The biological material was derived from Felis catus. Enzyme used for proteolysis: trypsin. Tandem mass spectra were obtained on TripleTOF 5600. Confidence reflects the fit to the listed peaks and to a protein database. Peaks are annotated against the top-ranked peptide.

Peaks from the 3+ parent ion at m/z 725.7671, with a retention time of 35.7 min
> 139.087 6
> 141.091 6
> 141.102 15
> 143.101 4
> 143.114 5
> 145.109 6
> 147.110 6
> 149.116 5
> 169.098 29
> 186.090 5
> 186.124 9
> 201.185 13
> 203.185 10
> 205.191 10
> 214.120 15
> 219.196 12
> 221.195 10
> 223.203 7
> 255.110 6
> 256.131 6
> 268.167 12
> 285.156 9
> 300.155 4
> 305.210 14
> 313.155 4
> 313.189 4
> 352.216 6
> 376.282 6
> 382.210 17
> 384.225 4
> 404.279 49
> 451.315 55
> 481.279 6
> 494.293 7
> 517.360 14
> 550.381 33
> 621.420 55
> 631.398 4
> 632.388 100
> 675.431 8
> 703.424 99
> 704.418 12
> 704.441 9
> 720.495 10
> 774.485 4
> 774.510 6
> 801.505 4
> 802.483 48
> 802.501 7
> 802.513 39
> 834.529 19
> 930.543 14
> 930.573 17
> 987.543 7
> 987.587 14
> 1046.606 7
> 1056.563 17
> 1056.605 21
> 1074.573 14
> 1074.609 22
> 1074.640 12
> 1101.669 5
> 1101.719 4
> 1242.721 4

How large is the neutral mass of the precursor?
2174.279 Da, which is the difference m/z − 1.00728 multiplied by 3.

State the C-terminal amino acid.
Lysine, symbol K.

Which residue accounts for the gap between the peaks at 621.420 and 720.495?
The difference is 99.075, which corresponds to valine (V), residue mass 99.068.

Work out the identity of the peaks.
141.10 (int PA-CO), 169.10 (int PA), 285.16 (int VQG), 300.16 (int LDA), 305.21 (whole tag), 376.28 (a1), 384.23 (int AVNV), 404.28 (b1), 451.32 (y1), 517.36 (b2), 550.38 (y2), 621.42 (y3), 632.39 (b3), 675.43 (a4), 703.42 (b4), 720.50 (y4), 802.50 (b5), 834.53 (y5), 930.54 (b6), 987.59 (b7), 1046.61 (a8), 1056.61 (b8-H2O), 1074.61 (b8), 1101.67 (y8), 1242.72 (b10)

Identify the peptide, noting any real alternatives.
[iTRAQ8plex]-VLDAVQGSPAVNVAVK[iTRAQ8plex]
Conf.: firm, 99%

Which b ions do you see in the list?
b1, b2, b3, b4, b5, b6, b7, b8 and b10.